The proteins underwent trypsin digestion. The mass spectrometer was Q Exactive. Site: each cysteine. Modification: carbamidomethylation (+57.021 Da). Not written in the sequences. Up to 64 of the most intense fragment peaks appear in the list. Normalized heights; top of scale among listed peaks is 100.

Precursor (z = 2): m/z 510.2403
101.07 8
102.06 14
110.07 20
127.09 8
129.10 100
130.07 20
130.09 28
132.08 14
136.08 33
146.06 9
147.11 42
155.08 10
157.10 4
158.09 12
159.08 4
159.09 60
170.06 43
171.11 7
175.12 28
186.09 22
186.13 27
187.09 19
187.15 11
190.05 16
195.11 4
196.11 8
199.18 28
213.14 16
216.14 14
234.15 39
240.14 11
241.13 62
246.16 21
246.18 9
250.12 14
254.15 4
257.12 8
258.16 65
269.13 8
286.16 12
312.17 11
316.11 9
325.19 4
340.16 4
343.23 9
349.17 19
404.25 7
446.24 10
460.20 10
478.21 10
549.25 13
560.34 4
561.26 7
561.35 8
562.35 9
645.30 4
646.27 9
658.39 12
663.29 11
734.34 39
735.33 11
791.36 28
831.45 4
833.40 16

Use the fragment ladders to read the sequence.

The precursor ion at m/z 510.2403 carries charge 2+, so its neutral mass is 1018.466 Da.

We read the y series from the C-terminus, starting from water plus a proton (19.018):
y1 147.11: +128.09 = K
y2 234.15: +87.04 = S
y3 349.17: +115.02 = D
y4 478.21: +129.04 = E
y5 549.25: +71.04 = A
y6 663.29: +114.04 = N
y7 734.34: +71.05 = A
y8 833.40: +99.06 = V
Beyond the last y ion, up to the whole peptide (MH+): 186.07 = W

The peptide that matches is WVANAEDSK, with a calculated mass of 1018.472 Da.

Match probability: 99%
Assignments:
102.06 immonium E
129.10 y1-H2O
130.09 y1-NH3
147.11 y1
159.09 immonium W
216.14 y2-H2O
234.15 y2
257.12 internal-ANA
258.16 a2
286.16 b2
316.11 internal-AED
349.17 y3
460.20 y4-H2O
478.21 y4
549.25 y5
646.27 y6-NH3
663.29 y6
734.34 y7
833.40 y8